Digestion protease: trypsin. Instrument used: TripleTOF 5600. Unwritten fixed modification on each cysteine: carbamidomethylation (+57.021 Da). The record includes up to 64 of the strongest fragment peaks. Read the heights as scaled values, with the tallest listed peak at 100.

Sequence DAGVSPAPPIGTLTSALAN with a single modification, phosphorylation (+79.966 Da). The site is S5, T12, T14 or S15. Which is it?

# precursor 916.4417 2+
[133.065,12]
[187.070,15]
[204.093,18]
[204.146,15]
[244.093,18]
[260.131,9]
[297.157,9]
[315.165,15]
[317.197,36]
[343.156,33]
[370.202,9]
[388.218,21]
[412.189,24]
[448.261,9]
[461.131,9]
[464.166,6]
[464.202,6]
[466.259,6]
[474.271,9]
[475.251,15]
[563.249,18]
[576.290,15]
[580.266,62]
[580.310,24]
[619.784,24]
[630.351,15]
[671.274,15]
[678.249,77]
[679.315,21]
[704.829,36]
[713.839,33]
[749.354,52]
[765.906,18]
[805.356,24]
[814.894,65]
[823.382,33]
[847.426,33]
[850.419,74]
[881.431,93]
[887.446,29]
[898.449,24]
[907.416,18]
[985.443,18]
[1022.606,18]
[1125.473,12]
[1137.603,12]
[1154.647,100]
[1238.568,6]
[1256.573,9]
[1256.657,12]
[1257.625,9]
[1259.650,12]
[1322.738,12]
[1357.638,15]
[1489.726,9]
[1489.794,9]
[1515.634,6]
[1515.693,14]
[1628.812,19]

The modified residue is S5: DAGVS[Phospho]PAPPIGTLTSALAN. Take b7 at 678.249, b10 at 985.443 and y12 at 1154.647: this evidence fits S5 and not T12. A fit to b7 at 678.249, b10 at 985.443 and y12 at 1154.647 is obtained with S5 and not with T14. Modification at S5 explains b7 at 678.249, b10 at 985.443 and y12 at 1154.647; modification at S15 does not.

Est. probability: 0.99
Matched peaks: {"187.070": "b2", "244.093": "b3", "315.165": "a4", "343.156": "b4", "388.218": "y4", "412.189": "b5-98", "475.251": "y5", "576.290": "y6", "580.266": "b7-98", "678.249": "b7", "887.446": "b10-98", "985.443": "b10", "1137.603": "y12-17", "1154.647": "y12", "1238.568": "b13-18", "1256.573": "b13", "1259.650": "b14-98", "1322.738": "y14", "1357.638": "b14", "1489.726": "y15", "1515.693": "b16", "1628.812": "b17"}